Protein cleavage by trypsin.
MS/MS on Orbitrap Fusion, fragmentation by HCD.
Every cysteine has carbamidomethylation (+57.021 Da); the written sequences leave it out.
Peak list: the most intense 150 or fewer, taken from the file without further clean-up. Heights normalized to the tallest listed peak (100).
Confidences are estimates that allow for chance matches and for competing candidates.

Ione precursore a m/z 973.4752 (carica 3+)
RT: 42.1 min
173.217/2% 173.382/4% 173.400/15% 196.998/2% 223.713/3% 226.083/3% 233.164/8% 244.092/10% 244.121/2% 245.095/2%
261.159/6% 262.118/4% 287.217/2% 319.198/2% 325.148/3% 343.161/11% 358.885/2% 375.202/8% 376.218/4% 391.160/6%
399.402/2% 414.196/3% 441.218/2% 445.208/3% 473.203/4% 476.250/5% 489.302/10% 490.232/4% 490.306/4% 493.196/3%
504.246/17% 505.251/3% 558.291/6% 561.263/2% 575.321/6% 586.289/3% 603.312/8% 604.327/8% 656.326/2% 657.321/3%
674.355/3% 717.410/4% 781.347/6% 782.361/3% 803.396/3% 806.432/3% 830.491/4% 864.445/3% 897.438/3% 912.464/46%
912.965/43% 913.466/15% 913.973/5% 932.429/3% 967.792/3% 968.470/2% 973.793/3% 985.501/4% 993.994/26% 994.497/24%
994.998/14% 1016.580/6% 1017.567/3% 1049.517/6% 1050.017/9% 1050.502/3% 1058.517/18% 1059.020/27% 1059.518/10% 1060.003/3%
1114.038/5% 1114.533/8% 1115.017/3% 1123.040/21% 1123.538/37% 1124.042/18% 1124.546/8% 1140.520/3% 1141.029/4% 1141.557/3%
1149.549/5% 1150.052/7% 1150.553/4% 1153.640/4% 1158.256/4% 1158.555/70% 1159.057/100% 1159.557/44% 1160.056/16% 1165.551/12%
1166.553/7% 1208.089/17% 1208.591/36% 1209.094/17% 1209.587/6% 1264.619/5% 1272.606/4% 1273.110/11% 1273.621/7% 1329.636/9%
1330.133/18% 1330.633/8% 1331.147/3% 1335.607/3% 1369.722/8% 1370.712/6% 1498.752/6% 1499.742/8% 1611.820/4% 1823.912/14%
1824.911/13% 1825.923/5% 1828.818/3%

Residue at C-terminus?
It is lysine (K).

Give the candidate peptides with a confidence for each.
IFNEVAEEYPDIESEHWIIDIGTAK, probability 0.99

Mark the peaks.
ion	m/z
int NE-H2O	226.083
a2	233.164
int NE	244.092
int NE isotope	245.095
b2	261.159
int FN	262.118
y3	319.198
int NEV-H2O	325.148
int NEV	343.161
b3	375.202
y4	376.218
int FNE	391.160
int NEVA	414.196
a4	476.250
y5	489.302
int FNEV	490.232
y5 isotope	490.306
int AEEY	493.196
b4	504.246
b4 isotope	505.251
a5	575.321
b5-NH3	586.289
b5	603.312
y6	604.327
b6-NH3	657.321
b6	674.355
y7	717.410
b7	803.396
y14++	806.432
y8	830.491
y16++	912.464
y16++ isotope	912.965
y16++ 2nd isotope	913.466
y16++ 3rd isotope	913.973
b8	932.429
prec-NH3+++	967.792
y17++	993.994
y17++ isotope	994.497
y17++ 2nd isotope	994.998
y9	1016.580
y18-H2O++	1049.517
y18-NH3++	1050.017
y18++	1058.517
y18++ isotope	1059.020
y18++ 2nd isotope	1059.518
y19-H2O++	1114.038
y19-NH3++	1114.533
y19++	1123.040
y19++ isotope	1123.538
y19++ 2nd isotope	1124.042
y19++ 3rd isotope	1124.546
b19-NH3++	1149.549
b19-NH3++ isotope	1150.052
b19-NH3++ 2nd isotope	1150.553
y10	1153.640
y20++	1158.555
y20++ isotope	1159.057
y20++ 2nd isotope	1159.557
y20++ 3rd isotope	1160.056
y21++	1208.089
y21++ isotope	1208.591
y21++ 2nd isotope	1209.094
y21++ 3rd isotope	1209.587
y22++	1272.606
y22++ isotope	1273.110
y22++ 2nd isotope	1273.621
y23++	1329.636
y23++ isotope	1330.133
y23++ 2nd isotope	1330.633
y23++ 3rd isotope	1331.147
y12	1369.722
y13	1498.752
y14	1611.820
y16	1823.912
y16 isotope	1824.911
y16 2nd isotope	1825.923

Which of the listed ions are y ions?
y3, y4, y5, y6, y7, y8, y9, y10, y12, y13, y14, y16, y17, y18, y19, y20, y21, y22 and y23.

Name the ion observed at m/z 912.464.
The ion at m/z 912.464 is y16++, corresponding to the last 16 residues (PDIESEHWIIDIGTAK), charge 2+.

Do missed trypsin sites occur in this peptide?
No site was missed.